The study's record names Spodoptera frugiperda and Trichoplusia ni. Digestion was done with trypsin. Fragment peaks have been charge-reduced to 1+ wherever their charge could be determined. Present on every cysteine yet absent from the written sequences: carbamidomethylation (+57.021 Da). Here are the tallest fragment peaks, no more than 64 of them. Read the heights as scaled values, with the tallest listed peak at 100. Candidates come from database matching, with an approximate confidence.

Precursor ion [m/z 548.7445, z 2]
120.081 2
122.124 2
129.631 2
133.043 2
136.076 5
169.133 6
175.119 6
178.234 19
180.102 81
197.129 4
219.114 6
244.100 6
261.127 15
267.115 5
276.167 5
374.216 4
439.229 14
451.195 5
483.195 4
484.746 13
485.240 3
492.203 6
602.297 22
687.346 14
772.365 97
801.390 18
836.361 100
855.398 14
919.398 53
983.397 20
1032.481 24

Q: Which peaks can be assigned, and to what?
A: 136.076 (imm Y); 175.119 (y1); 197.129 (b2-CH4SO); 261.127 (b2); 276.167 (y2); 439.229 (y3); 483.195 (y7-H2O++); 492.203 (y7++); 602.297 (y4); 772.365 (y6-CH4SO); 836.361 (y6); 919.398 (y7-CH4SO); 983.397 (y7)

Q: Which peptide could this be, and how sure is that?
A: IM(ox)SM(ox)YYTR (confidence 0.99)

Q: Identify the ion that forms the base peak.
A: The ion at m/z 836.361 is y6, corresponding to the last 6 residues (SMYYTR), charge 1+.

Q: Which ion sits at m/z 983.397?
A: The peak at m/z 983.397 belongs to y7, i.e. the last 7 residues (MSMYYTR), charge 1+.